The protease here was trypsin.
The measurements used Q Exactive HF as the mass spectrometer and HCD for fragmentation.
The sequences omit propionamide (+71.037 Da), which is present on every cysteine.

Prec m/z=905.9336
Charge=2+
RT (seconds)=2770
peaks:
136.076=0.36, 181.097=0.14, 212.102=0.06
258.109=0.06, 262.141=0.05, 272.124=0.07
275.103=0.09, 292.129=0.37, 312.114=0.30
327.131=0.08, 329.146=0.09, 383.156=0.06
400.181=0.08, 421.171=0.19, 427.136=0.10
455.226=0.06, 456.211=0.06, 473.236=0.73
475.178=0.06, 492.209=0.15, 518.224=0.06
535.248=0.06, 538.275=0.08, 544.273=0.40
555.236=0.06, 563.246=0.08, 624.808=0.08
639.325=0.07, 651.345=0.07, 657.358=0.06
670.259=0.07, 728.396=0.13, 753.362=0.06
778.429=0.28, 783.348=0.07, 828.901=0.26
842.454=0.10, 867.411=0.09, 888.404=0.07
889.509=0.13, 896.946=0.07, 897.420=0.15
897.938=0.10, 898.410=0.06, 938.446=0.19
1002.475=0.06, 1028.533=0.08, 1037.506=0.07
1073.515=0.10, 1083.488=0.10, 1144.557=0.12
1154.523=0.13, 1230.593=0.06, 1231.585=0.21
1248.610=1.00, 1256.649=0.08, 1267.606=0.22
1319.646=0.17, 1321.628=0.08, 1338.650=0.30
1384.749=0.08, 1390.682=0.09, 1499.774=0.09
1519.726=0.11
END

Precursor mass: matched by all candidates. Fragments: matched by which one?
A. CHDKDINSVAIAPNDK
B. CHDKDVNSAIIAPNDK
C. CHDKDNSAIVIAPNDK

Pick A, CHDKDINSVAIAPNDK. Counting the matched b and y ions gives 18 for A, 14 for B and 14 for C.

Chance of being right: 0.90
Annotated peaks: y4+ = 473.236; y5+ = 544.273; b2+ = 312.114; b12+ = 1338.650; b11+ = 1267.606; precursor-NH3++ = 897.420; y7+ = 728.396; b10+ = 1154.523; b9+ = 1083.488; b3+ = 427.136; y14+ = 1499.774; PND internal = 327.131; b12-NH3+ = 1321.628; y10+ = 1028.533; y12+ = 1256.649; y13+ = 1384.749; b6+ = 783.348; b5+ = 670.259; precursor-H2O++ = 896.946; y6+ = 657.358; b4+ = 555.236; y4-NH3+ = 456.211; y4-H2O+ = 455.226; y2+ = 262.141